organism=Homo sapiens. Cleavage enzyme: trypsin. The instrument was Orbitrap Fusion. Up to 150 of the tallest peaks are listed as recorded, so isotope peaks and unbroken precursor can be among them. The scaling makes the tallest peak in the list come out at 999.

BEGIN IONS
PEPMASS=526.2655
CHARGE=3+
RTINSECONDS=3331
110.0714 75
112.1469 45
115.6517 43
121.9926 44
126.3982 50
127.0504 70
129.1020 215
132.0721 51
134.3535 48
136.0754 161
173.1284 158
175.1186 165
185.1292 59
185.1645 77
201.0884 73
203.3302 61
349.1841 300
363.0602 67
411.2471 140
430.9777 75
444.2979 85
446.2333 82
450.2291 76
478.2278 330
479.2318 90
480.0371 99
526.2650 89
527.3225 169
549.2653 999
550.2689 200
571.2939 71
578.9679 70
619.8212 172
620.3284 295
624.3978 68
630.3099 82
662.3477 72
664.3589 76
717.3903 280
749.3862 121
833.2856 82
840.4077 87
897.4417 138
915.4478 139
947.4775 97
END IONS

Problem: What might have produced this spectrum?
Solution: {"GDSLKEPTSIAESSR": "confident, 99%"}

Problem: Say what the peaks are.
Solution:
ion	m/z
y5	549.2653
y4	478.2278
y3	349.1841
y5+i	550.2689
y1	175.1186
b9	915.4478
b9-H2O	897.4417
y7	749.3862
y9	947.4775
y4+i	479.2318
prec^3	526.2650
b6	630.3099
internal AE	201.0884
y6	662.3477
internal IA	185.1292

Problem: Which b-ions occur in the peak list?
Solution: b6 and b9.

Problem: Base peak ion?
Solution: The peak at m/z 549.2653 comes from y5, that is, the last 5 residues (AESSR), charge 1+.